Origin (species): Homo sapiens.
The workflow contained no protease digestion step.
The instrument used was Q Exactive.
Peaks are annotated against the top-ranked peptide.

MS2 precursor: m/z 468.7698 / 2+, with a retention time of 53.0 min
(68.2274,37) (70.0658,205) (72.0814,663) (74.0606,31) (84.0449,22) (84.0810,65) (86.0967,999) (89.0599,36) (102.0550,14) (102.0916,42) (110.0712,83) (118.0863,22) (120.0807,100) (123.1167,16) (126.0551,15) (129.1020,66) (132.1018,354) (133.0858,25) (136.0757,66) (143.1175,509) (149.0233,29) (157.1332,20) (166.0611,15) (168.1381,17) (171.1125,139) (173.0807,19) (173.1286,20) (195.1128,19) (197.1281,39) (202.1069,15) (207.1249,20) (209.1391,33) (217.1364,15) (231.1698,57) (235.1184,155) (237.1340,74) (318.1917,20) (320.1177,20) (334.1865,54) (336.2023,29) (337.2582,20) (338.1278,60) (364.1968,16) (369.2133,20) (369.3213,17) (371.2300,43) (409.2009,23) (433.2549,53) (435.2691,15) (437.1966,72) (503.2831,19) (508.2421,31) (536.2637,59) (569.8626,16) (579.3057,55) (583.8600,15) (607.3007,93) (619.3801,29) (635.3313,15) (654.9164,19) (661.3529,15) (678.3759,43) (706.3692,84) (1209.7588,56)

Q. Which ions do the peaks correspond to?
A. 132.1018 y1, 231.1698 y2, 171.1125 b2, 607.3007 b6, 706.3692 b7, 143.1175 a2, 579.3057 a6, 678.3759 a7, 207.1249 internal PH-CO, 209.1391 internal HV-CO, 235.1184 internal PH, 237.1340 internal HV, 334.1865 internal PHV, 336.2023 internal HVV, 338.1278 internal CPH, 433.2549 internal PHVV, 435.2691 internal HVVV, 437.1966 internal CPHV, 70.0658 Imm-P, 72.0814 Imm-V, 86.0967 Imm-L/I, 110.0712 Imm-H

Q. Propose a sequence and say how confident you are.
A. GLCPHVVVL (0.95)

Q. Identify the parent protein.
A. C-1-tetrahydrofolate synthase, cytoplasmic (MTHFD1, P11586), residues 689 to 697.

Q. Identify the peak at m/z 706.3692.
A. You are looking at b7 at m/z 706.3692, which corresponds to the first 7 residues (GLCPHVV), charge 1+.

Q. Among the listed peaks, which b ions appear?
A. b2, b6 and b7.